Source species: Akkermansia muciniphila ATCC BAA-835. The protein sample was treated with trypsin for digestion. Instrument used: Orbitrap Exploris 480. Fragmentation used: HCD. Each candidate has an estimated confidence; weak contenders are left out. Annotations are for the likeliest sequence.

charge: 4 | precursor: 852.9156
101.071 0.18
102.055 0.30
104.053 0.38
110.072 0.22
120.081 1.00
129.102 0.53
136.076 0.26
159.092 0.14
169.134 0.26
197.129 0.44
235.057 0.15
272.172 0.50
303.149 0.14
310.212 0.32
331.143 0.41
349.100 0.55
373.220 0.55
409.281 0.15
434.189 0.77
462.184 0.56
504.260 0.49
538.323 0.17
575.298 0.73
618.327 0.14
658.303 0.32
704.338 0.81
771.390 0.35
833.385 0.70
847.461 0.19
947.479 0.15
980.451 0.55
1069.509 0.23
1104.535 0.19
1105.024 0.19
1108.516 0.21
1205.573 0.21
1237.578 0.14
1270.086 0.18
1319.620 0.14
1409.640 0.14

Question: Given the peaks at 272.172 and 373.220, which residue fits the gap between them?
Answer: The observed gap, 101.048, agrees with the residue mass of threonine (T), 101.048.

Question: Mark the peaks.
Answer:
272.172: y2 +PR
373.220: y3 +T
504.260: y4 +M
575.298: y5 +A
704.338: y6 +E
833.385: y7 +E
980.451: y8 +F
1108.516: y9 +Q
1409.640: y12 +TAE
1205.573: y21²⁺
1270.086: y22²⁺ +E
1319.620: y23²⁺ +V
235.057: b2 +MC
349.100: b4 +GG
462.184: b5 +I
658.303: b7 +PV
771.390: b8 +I
434.189: a5
169.134: int PV-CO
197.129: int PV
310.212: int IPV
331.143: int CGGI
409.281: int PVIV
538.323: int PVIVE
101.071: immonium Q
102.055: immonium E
104.053: immonium M
120.081: immonium F
159.092: immonium W

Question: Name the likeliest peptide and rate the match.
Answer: MCGGIPVIVETTAENGWKLTAEQFEEAMTPR
Reliability: secure, 99%